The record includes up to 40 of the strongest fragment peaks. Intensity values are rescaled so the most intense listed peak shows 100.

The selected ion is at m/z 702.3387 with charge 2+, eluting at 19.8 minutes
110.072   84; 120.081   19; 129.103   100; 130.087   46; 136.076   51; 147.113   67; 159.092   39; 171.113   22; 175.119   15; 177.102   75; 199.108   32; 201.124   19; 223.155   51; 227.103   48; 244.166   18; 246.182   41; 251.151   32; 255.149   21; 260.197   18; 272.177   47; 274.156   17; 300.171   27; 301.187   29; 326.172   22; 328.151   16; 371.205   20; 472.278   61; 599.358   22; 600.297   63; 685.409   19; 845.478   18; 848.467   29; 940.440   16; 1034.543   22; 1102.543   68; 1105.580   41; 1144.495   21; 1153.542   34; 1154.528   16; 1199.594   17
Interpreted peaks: 129.103 (y1-H2O), 110.072 (immonium H), 147.113 (y1), 223.155 (a2), 130.087 (y1-NH3), 1153.542 (y11), 251.151 (b2), 1144.495 (b11), 120.081 (immonium F), 260.197 (y2)
Putative peptide: HIGDVDGSFTDIK - 0.45

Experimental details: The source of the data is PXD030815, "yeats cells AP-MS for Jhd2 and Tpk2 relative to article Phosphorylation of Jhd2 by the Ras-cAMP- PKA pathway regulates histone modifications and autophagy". The origin of the sample is Saccharomyces cerevisiae. Recorded for this sample: material: affinity-purified protein complexes from cell lysate; medium: YPD rich medium; time: grown to OD600 1.0; extract: anti-FLAG or IgG bead affinity purification, on-bead trypsin digest. Proteolysis: trypsin. Peptides were fragmented with HCD and the spectra were recorded on Q Exactive HF.